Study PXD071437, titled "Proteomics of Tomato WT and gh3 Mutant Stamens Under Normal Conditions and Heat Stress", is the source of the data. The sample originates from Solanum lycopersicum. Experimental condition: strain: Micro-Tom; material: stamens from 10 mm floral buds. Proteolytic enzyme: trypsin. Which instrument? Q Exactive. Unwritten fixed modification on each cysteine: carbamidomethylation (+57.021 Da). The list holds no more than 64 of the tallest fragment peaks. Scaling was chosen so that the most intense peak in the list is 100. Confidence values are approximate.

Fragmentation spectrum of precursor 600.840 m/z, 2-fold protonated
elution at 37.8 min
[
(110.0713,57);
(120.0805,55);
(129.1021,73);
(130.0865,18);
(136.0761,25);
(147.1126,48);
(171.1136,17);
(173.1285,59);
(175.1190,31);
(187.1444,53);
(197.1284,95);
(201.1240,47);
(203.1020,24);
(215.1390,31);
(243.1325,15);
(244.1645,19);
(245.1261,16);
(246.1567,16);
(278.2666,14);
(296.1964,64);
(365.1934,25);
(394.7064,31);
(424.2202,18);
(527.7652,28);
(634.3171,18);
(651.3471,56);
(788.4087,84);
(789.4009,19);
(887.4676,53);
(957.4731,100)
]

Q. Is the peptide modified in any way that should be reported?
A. No, none to report.

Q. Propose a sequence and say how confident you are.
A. ITVVHQVNYK (almost certain)

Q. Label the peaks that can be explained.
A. imm. H at 110.0713; y1-18 at 129.1021; y1-17 at 130.0865; imm. Y at 136.0761; y1 at 147.1126; int. TV-28 at 173.1285; a2 at 187.1444; b2-18 at 197.1284; int. TV at 201.1240; b2 at 215.1390; b3-18 at 296.1964; int. VHQ at 365.1934; y6^2 at 394.7064; y3 at 424.2202; y5-17 at 634.3171; y5 at 651.3471; y6 at 788.4087; y7 at 887.4676